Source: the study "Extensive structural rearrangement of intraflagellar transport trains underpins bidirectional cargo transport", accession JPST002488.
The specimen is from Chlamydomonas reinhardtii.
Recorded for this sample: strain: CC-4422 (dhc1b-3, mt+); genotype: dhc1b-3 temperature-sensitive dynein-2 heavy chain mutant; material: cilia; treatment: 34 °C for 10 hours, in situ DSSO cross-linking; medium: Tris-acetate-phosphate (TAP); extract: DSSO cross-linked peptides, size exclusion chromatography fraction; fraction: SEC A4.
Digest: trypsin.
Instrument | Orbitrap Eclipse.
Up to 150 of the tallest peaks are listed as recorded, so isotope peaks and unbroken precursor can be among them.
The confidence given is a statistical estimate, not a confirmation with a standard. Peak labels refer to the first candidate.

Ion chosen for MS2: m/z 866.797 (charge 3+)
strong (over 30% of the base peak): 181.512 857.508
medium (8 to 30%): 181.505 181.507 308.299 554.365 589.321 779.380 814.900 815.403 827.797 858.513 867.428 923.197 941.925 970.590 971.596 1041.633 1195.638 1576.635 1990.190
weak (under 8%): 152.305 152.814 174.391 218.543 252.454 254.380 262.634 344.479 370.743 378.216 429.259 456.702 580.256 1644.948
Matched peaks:
mz,ion
857.508,y9
429.259,y9^2+
970.590,y10 +L
1041.633,y11 +A
554.365,b6
1195.638,b12
779.380,b15^2+ +MC[Carbamidomethyl]A
814.900,b16^2+ +A
589.321,b12-H2O^2+
815.403,b16^2+ M+1
858.513,y9 M+1
971.596,y10 M+1
Best hit: KGIALAPADWATMC[Carbamidomethyl]AALPAISSALAK
Posterior probability: 60%
Precursor neutral mass: 2597.369 Da